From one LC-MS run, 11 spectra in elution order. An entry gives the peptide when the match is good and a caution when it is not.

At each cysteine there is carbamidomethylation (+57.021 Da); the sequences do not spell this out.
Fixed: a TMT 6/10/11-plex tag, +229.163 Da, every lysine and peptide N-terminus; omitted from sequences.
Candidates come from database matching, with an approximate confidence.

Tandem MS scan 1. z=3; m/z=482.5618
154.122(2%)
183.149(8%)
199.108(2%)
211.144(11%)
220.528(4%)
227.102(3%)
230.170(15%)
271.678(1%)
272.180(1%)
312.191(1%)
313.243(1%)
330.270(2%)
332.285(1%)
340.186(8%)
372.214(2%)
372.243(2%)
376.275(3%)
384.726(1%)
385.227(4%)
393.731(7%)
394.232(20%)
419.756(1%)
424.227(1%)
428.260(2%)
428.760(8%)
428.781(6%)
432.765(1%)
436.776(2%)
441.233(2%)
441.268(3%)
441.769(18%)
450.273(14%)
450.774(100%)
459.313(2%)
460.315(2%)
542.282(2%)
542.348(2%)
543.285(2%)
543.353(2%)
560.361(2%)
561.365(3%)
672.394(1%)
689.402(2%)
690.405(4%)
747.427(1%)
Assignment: no reliable match

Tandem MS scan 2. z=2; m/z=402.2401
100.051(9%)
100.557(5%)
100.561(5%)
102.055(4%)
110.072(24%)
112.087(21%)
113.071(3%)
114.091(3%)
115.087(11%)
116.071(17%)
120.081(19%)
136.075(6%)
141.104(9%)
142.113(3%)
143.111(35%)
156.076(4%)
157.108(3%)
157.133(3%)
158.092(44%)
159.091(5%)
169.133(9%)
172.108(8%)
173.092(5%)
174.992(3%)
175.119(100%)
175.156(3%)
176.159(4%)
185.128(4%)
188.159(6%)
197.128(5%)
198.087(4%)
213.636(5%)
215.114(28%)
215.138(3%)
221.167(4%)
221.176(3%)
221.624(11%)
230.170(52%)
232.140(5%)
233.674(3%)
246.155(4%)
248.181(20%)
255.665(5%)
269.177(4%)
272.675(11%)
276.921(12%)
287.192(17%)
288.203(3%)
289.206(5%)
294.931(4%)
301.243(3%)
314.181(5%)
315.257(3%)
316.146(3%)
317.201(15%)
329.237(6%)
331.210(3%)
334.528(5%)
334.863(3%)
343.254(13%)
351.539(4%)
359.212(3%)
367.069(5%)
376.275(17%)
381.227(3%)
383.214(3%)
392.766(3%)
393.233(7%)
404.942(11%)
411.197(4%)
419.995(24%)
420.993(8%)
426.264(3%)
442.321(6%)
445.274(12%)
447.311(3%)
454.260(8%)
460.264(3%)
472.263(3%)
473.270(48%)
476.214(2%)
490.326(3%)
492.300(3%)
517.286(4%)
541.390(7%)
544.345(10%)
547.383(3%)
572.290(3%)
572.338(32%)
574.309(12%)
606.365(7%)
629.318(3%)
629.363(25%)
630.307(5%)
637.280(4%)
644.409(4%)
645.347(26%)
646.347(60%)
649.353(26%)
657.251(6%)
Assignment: unidentified

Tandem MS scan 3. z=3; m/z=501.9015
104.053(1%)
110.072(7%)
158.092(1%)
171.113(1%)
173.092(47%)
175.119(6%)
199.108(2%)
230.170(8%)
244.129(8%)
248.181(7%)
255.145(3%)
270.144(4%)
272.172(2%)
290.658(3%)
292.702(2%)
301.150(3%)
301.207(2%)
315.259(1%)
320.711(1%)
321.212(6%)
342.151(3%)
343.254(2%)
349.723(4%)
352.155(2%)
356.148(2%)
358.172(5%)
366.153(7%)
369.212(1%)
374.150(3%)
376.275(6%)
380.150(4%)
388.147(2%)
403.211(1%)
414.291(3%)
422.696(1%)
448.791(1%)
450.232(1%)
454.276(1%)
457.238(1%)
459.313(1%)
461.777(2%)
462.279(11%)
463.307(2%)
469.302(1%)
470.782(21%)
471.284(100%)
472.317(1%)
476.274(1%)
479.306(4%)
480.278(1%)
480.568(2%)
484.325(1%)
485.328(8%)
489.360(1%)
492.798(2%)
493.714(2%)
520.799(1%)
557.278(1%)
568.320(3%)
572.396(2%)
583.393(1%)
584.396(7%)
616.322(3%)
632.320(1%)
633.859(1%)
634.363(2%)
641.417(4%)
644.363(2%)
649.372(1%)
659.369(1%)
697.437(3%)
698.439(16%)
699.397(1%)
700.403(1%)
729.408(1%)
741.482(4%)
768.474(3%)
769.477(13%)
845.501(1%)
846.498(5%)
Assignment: unknown

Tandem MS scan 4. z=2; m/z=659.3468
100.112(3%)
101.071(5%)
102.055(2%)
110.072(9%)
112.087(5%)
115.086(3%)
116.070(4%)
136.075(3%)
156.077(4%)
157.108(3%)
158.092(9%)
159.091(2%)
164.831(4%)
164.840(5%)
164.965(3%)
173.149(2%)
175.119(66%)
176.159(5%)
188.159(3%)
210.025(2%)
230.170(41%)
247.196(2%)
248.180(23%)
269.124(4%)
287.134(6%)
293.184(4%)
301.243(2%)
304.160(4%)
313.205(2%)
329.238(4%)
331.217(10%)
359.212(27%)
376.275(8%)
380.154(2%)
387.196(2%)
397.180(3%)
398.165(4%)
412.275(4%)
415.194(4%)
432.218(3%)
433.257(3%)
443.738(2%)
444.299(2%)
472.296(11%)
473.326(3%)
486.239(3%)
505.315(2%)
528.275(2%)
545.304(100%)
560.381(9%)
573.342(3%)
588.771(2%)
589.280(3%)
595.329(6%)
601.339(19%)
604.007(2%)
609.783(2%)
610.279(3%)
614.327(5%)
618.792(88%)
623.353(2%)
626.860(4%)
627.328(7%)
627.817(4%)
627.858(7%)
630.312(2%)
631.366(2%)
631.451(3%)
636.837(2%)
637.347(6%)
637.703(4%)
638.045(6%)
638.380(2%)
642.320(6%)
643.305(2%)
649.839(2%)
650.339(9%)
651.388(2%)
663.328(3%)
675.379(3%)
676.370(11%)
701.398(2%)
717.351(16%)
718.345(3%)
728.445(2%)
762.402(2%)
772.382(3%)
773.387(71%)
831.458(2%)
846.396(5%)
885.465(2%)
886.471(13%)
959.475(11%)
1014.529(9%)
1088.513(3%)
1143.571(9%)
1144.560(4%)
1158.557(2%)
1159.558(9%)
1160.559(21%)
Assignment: no peptide assigned

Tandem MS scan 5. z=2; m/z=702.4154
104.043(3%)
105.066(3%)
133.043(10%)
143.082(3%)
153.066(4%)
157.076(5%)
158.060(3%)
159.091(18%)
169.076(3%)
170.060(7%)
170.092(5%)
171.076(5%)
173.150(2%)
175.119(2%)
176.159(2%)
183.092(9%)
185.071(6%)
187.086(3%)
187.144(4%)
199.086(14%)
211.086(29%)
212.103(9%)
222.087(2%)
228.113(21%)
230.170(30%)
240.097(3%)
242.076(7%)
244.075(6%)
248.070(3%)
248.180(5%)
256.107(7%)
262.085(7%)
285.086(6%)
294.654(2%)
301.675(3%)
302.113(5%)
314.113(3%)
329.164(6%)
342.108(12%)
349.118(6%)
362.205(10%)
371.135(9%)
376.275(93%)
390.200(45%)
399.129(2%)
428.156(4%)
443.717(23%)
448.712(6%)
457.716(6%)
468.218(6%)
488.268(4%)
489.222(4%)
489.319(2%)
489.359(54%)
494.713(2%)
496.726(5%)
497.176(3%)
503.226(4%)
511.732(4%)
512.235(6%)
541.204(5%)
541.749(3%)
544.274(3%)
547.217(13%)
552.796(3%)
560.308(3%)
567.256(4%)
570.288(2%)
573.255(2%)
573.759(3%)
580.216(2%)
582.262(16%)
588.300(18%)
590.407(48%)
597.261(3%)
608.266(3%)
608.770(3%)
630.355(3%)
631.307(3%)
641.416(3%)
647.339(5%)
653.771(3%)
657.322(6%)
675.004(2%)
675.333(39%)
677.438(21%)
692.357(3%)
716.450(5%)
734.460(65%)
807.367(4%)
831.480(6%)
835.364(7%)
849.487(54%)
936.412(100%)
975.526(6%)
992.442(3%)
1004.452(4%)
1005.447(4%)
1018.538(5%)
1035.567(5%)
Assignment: no confident match

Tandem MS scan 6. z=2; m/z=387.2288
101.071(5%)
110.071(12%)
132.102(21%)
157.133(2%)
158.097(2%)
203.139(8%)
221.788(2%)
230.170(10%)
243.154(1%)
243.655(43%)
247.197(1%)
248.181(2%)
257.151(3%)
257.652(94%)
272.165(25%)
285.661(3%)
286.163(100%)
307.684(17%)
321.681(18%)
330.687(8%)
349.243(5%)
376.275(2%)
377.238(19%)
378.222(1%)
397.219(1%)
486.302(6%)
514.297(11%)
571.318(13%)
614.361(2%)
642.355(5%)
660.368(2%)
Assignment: none found

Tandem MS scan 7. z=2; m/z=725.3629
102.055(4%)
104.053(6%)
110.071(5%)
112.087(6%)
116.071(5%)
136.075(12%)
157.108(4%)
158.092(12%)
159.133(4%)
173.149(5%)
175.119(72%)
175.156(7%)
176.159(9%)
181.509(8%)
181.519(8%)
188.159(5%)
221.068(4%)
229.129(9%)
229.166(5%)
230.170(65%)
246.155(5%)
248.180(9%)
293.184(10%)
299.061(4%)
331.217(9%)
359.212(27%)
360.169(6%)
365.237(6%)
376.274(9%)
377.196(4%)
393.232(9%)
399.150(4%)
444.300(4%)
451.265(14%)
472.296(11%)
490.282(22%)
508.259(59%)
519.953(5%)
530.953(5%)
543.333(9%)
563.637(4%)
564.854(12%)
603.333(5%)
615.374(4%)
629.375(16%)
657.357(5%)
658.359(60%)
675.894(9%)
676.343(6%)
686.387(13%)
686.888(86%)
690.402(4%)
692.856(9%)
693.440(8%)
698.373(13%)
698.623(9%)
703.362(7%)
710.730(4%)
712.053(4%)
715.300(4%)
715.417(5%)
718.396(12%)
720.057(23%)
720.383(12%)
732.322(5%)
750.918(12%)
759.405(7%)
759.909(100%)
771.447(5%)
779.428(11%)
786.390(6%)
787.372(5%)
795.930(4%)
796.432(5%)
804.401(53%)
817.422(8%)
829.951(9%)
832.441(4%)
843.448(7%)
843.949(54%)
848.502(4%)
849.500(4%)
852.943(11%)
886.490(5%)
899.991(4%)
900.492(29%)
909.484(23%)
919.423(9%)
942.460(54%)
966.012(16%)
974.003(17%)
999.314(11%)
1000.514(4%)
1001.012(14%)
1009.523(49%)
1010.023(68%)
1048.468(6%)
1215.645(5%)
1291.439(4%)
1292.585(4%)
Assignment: YDPLPCNWR (very weak, 35%)
Fragment matches:
175.119 y1 +R
732.322 y5
942.460 y7 +PL
393.232 b1 +Y
508.259 b2 +D
718.396 b4 +PL
157.108 y1-H2O
158.092 y1-NH3
715.300 y5-NH3
365.237 a1
690.402 a4
112.087 imm R-NH3
136.075 imm Y
230.170 tag ion
Likely co-fragmented peptide: ELADLKEDQGELMAR, 3+, precursor 726.06. Ions: y2 246.155, y3 377.196, b2 472.296, y4 490.282, b3 543.333, b4 658.359, y6 676.343, b5 771.447, y7 804.401, y8 919.423, y9 1048.468

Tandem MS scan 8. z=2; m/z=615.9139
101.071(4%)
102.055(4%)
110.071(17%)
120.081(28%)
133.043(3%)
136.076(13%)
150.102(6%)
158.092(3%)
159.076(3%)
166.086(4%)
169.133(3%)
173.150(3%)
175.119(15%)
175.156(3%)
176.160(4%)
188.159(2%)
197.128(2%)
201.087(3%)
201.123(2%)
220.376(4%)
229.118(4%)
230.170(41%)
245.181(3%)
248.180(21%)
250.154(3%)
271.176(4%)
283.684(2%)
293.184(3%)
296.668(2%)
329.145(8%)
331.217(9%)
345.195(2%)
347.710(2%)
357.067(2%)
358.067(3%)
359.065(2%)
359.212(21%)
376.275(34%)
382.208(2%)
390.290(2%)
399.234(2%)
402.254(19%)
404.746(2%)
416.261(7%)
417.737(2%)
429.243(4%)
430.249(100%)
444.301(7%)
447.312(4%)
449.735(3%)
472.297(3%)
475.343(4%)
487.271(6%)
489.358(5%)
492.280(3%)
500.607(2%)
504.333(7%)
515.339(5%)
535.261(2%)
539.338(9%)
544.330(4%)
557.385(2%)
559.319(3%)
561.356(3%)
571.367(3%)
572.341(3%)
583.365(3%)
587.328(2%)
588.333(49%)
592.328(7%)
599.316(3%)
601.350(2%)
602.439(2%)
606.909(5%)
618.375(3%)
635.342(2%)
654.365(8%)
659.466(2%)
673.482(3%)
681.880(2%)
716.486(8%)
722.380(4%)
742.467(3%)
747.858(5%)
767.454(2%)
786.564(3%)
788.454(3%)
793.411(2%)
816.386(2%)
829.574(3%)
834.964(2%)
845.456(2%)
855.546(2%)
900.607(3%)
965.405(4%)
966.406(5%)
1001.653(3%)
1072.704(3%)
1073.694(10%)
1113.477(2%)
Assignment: TIAVIGAK (moderate, 65%)
Fragment matches:
376.275 y1 +K
447.312 y2 +A
504.333 y3 +G
716.486 y5 +VI
900.607 y7 +IA
331.217 b1 +T
444.301 b2 +I
515.339 b3 +A
855.546 b7
606.909 precursor-H2O++
230.170 tag ion

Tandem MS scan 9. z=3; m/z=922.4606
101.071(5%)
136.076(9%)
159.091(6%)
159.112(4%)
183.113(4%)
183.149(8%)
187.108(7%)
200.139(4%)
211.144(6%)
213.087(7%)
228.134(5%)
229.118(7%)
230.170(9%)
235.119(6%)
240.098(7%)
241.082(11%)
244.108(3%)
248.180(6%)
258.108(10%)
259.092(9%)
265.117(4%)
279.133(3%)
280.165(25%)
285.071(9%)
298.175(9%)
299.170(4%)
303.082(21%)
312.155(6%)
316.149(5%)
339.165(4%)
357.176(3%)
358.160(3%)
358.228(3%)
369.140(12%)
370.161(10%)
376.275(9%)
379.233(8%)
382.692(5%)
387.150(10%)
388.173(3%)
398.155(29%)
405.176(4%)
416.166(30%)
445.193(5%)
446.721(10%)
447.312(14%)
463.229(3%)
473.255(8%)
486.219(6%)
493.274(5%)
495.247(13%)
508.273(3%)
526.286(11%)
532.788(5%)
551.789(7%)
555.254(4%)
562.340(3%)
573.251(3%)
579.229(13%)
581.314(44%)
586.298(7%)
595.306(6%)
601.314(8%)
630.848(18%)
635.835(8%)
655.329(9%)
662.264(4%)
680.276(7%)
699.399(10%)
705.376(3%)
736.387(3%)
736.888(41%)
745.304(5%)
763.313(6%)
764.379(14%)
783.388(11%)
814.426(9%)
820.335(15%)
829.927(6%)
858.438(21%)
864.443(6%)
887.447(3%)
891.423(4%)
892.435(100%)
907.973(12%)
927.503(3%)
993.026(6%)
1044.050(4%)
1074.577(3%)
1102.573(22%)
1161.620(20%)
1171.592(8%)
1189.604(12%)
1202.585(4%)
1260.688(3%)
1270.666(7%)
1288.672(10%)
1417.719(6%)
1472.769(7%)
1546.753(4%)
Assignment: not identified

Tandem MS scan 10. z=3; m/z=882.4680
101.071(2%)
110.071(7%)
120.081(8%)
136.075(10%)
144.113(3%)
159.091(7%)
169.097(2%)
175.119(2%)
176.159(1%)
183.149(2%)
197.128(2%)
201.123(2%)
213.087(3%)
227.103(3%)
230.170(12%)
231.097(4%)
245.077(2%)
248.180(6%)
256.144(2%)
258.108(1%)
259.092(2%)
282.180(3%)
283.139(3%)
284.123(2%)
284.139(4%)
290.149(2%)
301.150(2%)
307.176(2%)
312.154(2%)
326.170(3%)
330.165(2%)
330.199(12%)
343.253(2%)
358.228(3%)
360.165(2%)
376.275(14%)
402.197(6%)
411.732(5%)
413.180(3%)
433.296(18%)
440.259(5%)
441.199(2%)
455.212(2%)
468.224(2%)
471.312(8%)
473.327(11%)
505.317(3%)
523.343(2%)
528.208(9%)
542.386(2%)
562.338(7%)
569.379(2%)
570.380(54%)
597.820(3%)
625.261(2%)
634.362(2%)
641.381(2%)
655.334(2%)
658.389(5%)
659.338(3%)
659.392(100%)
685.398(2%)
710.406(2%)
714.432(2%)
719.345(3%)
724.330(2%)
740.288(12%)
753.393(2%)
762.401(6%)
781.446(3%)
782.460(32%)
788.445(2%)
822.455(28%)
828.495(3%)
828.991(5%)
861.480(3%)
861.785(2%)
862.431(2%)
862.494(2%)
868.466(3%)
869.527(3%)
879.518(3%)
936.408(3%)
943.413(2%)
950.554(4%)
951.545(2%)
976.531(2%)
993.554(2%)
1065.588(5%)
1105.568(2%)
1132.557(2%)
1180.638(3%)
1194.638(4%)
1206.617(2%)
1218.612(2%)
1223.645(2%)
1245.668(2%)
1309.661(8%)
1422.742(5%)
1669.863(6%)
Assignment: unknown

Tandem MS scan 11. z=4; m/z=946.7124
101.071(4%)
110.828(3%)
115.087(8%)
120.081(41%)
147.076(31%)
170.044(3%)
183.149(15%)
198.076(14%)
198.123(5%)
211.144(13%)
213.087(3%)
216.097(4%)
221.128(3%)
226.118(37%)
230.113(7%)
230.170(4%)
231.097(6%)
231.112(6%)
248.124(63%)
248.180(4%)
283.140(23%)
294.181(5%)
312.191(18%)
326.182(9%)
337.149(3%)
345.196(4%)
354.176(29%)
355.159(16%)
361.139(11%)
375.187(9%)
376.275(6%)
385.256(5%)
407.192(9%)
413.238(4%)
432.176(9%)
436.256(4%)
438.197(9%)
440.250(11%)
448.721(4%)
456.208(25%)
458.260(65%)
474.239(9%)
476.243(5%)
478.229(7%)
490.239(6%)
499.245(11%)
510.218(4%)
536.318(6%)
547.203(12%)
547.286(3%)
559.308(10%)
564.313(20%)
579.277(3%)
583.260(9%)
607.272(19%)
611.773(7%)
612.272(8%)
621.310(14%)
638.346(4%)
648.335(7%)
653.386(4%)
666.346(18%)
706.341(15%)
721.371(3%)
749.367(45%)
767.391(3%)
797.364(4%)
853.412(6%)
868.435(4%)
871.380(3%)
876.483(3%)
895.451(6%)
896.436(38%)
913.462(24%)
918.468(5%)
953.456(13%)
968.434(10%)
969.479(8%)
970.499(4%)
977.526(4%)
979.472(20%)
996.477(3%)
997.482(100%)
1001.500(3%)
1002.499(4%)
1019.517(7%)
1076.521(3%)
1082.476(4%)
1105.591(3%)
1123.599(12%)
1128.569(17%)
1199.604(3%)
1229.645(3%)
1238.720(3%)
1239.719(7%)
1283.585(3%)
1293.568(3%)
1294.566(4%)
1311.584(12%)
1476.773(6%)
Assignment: DEFQFTPPPDAEVFDNTGAPQGAPLPQETPLTQ (strong, 90%)
Fragment matches:
147.076 y1 +Q
248.124 y2 +T
458.260 y4 +PL
559.308 y5 +T
913.462 y8 +PQE
1123.599 y10 +PL
1476.773 y14
345.196 b1 +D
474.239 b2 +E
621.310 b3 +F
749.367 b4 +Q
896.436 b5 +F
997.482 b6 +T
230.113 y2-H2O
231.097 y2-NH3
440.250 y4-H2O
895.451 y8-H2O
1105.591 y10-H2O
979.472 b6-H2O
1076.521 b7-H2O
721.371 a4
868.435 a5
183.149 internal PL-CO
198.123 internal PQ-CO
211.144 internal PL
213.087 internal PD
216.097 internal NT
226.118 internal PQ
283.140 internal PQG
294.181 internal TPL-H2O
312.191 internal TPL
337.149 internal PQE-H2O
354.176 internal GAPQ
355.159 internal PQE
407.192 internal PPPD
413.238 internal TPLT
436.256 internal PLPQ
456.208 internal PQET
478.229 internal PPPDA
510.218 internal PPDAE
564.313 internal PQGAPL
607.272 internal PPPDAE
666.346 internal PLPQET
101.071 imm Q
120.081 imm F
230.170 tag ion

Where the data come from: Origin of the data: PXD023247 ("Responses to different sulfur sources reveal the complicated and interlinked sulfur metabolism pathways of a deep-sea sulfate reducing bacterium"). Source species: Oceanidesulfovibrio marinus. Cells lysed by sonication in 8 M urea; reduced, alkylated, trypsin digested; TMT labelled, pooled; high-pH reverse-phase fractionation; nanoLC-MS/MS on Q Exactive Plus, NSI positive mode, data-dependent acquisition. The sample: run type: fraction series; strain: CS1; material: cells. The protease here was trypsin. Precursors were fragmented using HCD; instrument: Q Exactive Plus.